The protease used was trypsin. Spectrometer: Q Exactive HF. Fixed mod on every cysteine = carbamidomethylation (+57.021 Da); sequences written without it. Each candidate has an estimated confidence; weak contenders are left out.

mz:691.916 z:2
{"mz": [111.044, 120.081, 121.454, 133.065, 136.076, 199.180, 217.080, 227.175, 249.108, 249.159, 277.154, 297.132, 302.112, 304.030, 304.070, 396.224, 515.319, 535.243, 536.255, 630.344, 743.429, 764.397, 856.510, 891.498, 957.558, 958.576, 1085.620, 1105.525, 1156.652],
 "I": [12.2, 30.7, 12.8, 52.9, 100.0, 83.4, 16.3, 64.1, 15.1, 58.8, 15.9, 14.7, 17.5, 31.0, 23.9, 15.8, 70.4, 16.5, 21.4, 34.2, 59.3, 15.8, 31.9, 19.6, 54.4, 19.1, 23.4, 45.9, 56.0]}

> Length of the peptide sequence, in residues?
Number of residues: 13.

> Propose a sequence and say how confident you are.
LLAQTLLDGPTLK
Probability correct: 0.99

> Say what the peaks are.
515.32 → y5
630.34 → y6
743.43 → y7
856.51 → y8
957.56 → y9
1085.62 → y10
1156.65 → y11
227.18 → b2
199.18 → a2

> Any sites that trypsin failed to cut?
Missed cleavages: none.